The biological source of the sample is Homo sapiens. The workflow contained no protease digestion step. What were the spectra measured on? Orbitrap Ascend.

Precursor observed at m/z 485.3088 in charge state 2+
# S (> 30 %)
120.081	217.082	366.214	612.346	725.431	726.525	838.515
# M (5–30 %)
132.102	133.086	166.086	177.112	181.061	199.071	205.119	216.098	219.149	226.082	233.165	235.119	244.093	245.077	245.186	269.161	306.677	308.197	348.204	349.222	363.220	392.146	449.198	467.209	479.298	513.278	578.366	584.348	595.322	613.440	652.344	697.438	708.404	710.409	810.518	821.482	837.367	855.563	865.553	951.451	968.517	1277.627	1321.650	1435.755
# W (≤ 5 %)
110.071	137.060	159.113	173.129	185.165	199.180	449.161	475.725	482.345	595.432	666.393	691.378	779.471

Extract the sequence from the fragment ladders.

The precursor appears at m/z 485.3088 with charge 2+; its neutral mass is 968.603 Da.

From the C-terminus, the y series, with water plus one proton (19.018) as its origin:
y1 132.102: +113.084 = L/I
y2 245.186: +113.084 = L/I
y(n) 613.440: +368.254 = an unassigned stretch
y(n) 726.525: +113.085 = L/I
y(n) 855.563: +129.038 = E
Between the last y ion and the whole peptide (MH+): 114.05 = N

Start at 1.007 (a proton) and follow the b series from the N-terminus:
b2 244.093: +243.086 = maybe D + Q, or E + N, or G + W; order not shown
b4 513.278: +269.185 = maybe L/I + R; order not shown
b5 612.346: +99.068 = V
b6 725.431: +113.085 = L/I
b7 838.515: +113.084 = L/I
From: last b ion; to: whole peptide (MH+ - H2O); difference: 113.08 = L/I

Given the precursor mass, the b ion at 513.278 and the y ion at 613.440 break bonds that are 156.10 apart: R

Answer: the peptide is NELRVLLL, with calculated mass 968.602 Da. Telling L from I takes more than these masses.

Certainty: 0.99
Peaks accounted for:
132.10  y1
216.10  a2
226.08  b2-H2O
244.09  b2
245.19  y2
306.68  b5^2
363.22  b6^2
482.35  internal LRVL
513.28  b4
584.35  a5
595.32  b5-NH3
612.35  b5
613.44  y5
697.44  a6
708.40  b6-NH3
725.43  b6
726.53  y6
810.52  a7
821.48  b7-NH3
838.52  b7
855.56  y7